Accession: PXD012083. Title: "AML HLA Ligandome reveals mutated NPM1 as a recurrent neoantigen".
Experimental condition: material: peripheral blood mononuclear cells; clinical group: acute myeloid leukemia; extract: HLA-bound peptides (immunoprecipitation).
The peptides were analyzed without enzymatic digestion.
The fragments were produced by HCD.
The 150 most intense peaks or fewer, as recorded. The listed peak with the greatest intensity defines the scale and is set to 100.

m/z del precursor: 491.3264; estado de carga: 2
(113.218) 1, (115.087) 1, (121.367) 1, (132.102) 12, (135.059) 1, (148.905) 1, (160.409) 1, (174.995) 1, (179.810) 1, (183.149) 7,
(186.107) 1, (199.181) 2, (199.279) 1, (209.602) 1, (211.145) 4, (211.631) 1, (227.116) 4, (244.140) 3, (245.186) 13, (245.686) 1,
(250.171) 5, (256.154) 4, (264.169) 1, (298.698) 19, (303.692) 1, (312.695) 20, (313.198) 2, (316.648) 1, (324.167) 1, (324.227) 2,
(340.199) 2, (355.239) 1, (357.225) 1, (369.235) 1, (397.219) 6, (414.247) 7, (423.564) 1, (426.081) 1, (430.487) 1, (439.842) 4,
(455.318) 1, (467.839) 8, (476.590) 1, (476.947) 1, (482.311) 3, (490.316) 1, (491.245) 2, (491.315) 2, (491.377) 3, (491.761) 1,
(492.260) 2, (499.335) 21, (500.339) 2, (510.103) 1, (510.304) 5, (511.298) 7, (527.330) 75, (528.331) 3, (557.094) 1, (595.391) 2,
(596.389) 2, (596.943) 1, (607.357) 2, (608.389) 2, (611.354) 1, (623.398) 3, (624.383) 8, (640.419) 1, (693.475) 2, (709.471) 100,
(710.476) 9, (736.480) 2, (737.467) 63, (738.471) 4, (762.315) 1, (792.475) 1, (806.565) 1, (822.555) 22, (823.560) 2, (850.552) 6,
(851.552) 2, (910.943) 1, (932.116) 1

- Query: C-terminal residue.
  L/I, that is, leucine or isoleucine.

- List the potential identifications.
  1. SRLGLPLLL (prob. 90%)
2. RSLGPLLLL (prob. 10%)
More than one peptide fits the precursor and some of the fragments.

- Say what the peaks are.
  a7 = 709.471 | b5 = 527.330 | b7 = 737.467 | a8 = 822.555 | a5 = 499.335 | b6^2+ = 312.695 | y2 = 245.186 | y1 = 132.102 | a7 13C = 710.476 | b6 = 624.383 | b4 = 414.247 | int(LP-CO) = 183.149 | b8 = 850.552 | b4-NH3 = 397.219 | b5-NH3 = 510.304 | b7 13C = 738.471 | int(LP) = 211.145 | b2-NH3 = 227.116 | b5 13C = 528.331 | b2 = 244.140 | b3-NH3 = 340.199 | b6^2+ 13C = 313.198 | b6-NH3 = 607.357 | a8 13C = 823.560 | a6 = 596.389 | int(LPL) = 324.227 | a5 13C = 500.339 | b8 13C = 851.552 | b7^2+ = 369.235 | b5^2+ = 264.169 | y4 = 455.318 | b3 = 357.225 | b6-H2O^2+ = 303.692

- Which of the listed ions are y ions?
  y1, y2 and y4.

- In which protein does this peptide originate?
  tRNA-splicing endonuclease subunit Sen34 (TSEN34, Q9BSV6), residues 44 to 52.

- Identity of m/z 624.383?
  Ion: b6. m/z: 624.383. Corresponds to the first 6 residues (SRLGLP), charge 1+.

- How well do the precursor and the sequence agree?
  Referenced to the computed m/z of 491.3264, the error is 0.0 ppm.